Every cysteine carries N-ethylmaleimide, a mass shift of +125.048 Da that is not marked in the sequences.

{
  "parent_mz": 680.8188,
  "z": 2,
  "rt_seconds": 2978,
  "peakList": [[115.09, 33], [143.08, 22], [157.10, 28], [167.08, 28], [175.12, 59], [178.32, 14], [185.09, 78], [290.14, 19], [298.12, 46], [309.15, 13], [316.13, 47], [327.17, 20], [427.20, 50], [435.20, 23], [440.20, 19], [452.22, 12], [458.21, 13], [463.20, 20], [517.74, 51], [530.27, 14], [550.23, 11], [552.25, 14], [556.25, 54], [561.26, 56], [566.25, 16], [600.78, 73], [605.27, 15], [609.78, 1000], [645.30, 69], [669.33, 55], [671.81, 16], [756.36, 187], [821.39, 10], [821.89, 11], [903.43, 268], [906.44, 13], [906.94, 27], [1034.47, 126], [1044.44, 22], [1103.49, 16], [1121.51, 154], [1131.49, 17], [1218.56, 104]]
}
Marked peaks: y1 +R 175.12, y2 +D 290.14, y3 +H 427.20, y4 +E 556.25, y5 +L 669.33, y6 +S 756.36, y7 +F 903.43, y7^2+ 452.22, y8 +M 1034.47, y8^2+ 517.74, y9 +S 1121.51, y9^2+ 561.26, y10 +P 1218.56, y10^2+ 609.78, y11^2+ +A 645.30, b2 +AA 143.08, b4 +PS 327.17, b5 +M 458.21, b6 +F 605.27, y9-H2O 1103.49, y9-H2O^2+ 552.25, y10-H2O^2+ 600.78, b4-H2O 309.15, b5-H2O 440.20, a2 115.09, parent-H2O^2+ 671.81, int PS-CO 157.10, int PS-H2O 167.08, int PS 185.09, int PSM-H2O 298.12, int PSM 316.13, int PSMF 463.20, int PSMFS 550.23
Interpretation: AAPSMFSLEHDR - very strong
Mods: none; Chemical formula: C58H89N17O19S; Monoisotopic mass: 1359.6241 Da; Mass error: -0.8 ppm; Share of listed intensity explained: 94%; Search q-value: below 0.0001; Neutral mass: 1359.623 Da; Order taken from the database: none

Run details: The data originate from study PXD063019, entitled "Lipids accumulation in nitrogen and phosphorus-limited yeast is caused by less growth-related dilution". The study's record names Yarrowia lipolytica and Rhodotorula toruloides. Sample details: strain: IFO0880; material: cells; method: label-free data-dependent acquisition, Orbitrap Fusion Lumos. Proteins were subjected to digestion with trypsin. Dissociation method: HCD.